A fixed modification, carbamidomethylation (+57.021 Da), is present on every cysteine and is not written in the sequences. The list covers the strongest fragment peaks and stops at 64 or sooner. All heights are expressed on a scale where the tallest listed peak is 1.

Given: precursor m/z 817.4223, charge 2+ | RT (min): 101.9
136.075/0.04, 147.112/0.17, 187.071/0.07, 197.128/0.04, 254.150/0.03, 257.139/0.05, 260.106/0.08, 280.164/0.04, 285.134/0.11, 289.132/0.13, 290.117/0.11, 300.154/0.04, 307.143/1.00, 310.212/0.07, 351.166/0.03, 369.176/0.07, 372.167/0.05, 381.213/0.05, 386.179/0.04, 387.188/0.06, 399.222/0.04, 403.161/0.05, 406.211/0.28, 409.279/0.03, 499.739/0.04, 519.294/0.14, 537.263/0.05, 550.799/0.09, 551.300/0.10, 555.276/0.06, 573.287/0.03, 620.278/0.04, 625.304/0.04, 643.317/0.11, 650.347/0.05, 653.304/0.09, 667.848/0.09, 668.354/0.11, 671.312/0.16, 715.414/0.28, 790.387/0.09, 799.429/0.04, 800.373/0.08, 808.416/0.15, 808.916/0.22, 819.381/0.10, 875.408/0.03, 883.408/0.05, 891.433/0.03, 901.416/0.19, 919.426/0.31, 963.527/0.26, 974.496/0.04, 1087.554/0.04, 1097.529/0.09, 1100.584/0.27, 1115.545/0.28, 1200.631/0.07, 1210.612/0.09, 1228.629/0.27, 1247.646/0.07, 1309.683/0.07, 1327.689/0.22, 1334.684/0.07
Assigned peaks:
147.112,y1
307.143,y2
406.211,y3
519.294,y4
715.414,y6
963.527,y8
1100.584,y9
550.799,y9²⁺
1247.646,y10
1334.684,y11
667.848,y11²⁺
187.071,b2
300.154,b3
387.188,b4
671.312,b6
919.426,b8
1115.545,b10
1228.629,b11
1327.689,b12
289.132,y2-H2O
290.117,y2-NH3
799.429,y7-NH3
369.176,b4-H2O
653.304,b6-H2O
800.373,b7-H2O
901.416,b8-H2O
499.739,b9-H2O²⁺
1097.529,b10-H2O
1210.612,b11-H2O
1309.683,b12-H2O
643.317,a6
891.433,a8
1087.554,a10
1200.631,a11
808.416,prec-H2O²⁺
808.916,prec-NH3²⁺
197.128,int PV
257.139,int FH-CO
260.106,int VC
285.134,int FH
310.212,int PVL
372.167,int SFH
386.179,int HFT
409.279,int PVLV
551.300,y9²⁺ iso1
668.354,y11²⁺ iso1
Candidates:
1. EGISFHFTPVLVCK | 0.99
Mass error: -2.1 ppm | Intensity explained: 88% | Bonds covered: 10 of 13

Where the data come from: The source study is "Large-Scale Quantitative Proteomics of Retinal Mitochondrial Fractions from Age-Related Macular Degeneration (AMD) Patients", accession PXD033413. The sample was sourced from Homo sapiens. Experimental condition: material: retinal pigment epithelium, organelle-enriched fraction; clinical group: no AMD (Minnesota Grading System stage 1). Proteins were cut into peptides with trypsin. Measurements were performed with Orbitrap Fusion Lumos as the instrument.